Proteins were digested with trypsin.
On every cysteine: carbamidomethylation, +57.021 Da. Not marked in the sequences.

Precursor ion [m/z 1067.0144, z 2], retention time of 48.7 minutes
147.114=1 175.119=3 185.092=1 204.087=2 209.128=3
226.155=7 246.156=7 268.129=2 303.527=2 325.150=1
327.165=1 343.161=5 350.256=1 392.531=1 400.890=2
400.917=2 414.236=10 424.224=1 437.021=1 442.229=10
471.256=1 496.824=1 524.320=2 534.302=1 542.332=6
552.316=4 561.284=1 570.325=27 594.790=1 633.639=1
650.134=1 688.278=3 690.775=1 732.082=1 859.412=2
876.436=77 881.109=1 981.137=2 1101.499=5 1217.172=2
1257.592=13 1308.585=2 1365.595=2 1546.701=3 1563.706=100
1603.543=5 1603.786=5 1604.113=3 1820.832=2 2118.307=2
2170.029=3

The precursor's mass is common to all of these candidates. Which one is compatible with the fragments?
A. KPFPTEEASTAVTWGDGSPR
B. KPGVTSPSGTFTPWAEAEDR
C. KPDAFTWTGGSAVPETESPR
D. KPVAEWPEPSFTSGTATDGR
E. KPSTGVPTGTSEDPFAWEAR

The answer is KPSTGVPTGTSEDPFAWEAR, option E. The number of matched b and y ions is 3 for A, 4 for B, 2 for C, 3 for D and 13 for E.

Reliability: 99%
Peak assignments:
175.119,y1 +R
246.156,y2 +A
561.284,y4 +WE
876.436,y7 +PFA
1308.585,y11
1365.595,y12 +G
1563.706,y14 +PT
1820.832,y17 +TGV
226.155,b2 +KP
414.236,b4 +ST
471.256,b5 +G
570.325,b6 +V
1257.592,b13
859.412,y7-NH3
209.128,b2-NH3
552.316,b6-H2O
542.332,a6
185.092,int PS
343.161,int PSTG
442.229,int PSTGV